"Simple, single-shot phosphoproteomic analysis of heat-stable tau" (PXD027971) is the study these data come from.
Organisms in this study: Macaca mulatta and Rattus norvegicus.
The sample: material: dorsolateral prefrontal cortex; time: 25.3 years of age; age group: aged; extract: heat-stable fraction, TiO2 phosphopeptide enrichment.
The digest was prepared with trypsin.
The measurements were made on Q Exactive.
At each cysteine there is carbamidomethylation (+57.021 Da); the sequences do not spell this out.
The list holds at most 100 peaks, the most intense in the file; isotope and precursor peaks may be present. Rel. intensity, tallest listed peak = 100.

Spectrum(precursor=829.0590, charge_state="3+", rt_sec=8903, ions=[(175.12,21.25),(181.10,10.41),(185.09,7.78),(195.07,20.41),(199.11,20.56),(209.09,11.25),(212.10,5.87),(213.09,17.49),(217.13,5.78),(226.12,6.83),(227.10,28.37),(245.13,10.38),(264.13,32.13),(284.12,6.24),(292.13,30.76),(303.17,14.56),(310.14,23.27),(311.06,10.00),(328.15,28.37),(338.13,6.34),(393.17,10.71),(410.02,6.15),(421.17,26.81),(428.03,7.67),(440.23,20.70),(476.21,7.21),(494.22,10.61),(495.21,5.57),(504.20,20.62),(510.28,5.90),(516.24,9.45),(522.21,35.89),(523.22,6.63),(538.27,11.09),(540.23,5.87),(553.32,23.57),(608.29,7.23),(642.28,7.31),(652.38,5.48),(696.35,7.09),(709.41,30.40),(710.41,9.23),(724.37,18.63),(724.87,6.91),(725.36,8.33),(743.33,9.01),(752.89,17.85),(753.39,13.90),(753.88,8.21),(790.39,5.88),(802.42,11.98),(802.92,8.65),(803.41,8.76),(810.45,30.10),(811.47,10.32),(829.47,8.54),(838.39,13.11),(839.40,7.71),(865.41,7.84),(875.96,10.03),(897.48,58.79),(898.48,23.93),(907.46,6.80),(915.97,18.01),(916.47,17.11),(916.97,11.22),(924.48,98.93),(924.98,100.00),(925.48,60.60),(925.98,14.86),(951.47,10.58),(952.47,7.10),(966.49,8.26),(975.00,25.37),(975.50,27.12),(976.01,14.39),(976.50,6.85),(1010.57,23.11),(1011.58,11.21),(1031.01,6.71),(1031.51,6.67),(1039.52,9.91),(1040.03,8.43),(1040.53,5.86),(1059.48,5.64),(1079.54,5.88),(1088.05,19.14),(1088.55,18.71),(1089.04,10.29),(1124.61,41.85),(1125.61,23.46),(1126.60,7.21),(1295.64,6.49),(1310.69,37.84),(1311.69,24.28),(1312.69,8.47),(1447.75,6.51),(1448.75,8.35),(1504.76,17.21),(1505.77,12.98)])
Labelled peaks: [(175.12, "y1 +R"), (303.17, "y2 +Q"), (440.23, "y3 +H"), (553.32, "y4 +L"), (652.38, "y5 +V"), (709.41, "y6 +G"), (810.45, "y7 +T"), (897.48, "y8 +S"), (1010.57, "y9 +L"), (1124.61, "y10 +N"), (1310.69, "y11 +W"), (1447.75, "y12 +H"), (1504.76, "y13 +G"), (752.89, "y13²⁺"), (802.42, "y14²⁺ +V"), (875.96, "y15²⁺ +F"), (924.48, "y16²⁺ +P"), (975.00, "y17²⁺ +T"), (1039.52, "y18²⁺ +E"), (1088.05, "y19²⁺ +P"), (311.06, "b2 +ET[Phospho]"), (915.97, "y16-NH3²⁺"), (966.49, "y17-NH3²⁺"), (1031.01, "y18-NH3²⁺"), (1079.54, "y19-NH3²⁺"), (213.09, "b2-H3PO4"), (310.14, "b3-H3PO4"), (540.23, "b5-H3PO4"), (181.10, "TP-H2O internal"), (199.11, "TP internal"), (209.09, "PE-H2O internal"), (217.13, "PF-CO internal"), (227.10, "PE internal"), (245.13, "PF internal"), (328.15, "PET internal"), (495.21, "GHWN internal"), (538.27, "PFVGH internal"), (710.41, "y6 13C"), (753.39, "y13²⁺ 13C"), (802.92, "y14²⁺ 13C"), (898.48, "y8 13C"), (916.47, "y16-NH3²⁺ 13C"), (916.97, "y16-NH3²⁺ 13C2"), (924.98, "y16²⁺ 13C"), (925.48, "y16²⁺ 13C2"), (925.98, "y16²⁺ 13C3"), (975.50, "y17²⁺ 13C"), (976.01, "y17²⁺ 13C2"), (1011.58, "y9 13C"), (1031.51, "y18-NH3²⁺ 13C"), (1088.55, "y19²⁺ 13C"), (1125.61, "y10 13C"), (1311.69, "y11 13C"), (1312.69, "y11 13C2"), (1448.75, "y12 13C"), (1505.77, "y13 13C")]
Sequence: ET[Phospho]PETPFVGHWNLSTGVLHQR 99%
Modifications: phosphorylation on T2 | Formula: C108H162N31O35P | Calculated monoisotopic mass: 2484.1587 Da | Error: -1.4 ppm | Intensity explained: 71% | Backbone bonds with an ion: 19 of 20 | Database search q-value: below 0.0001 | Observed mass: 2484.155 Da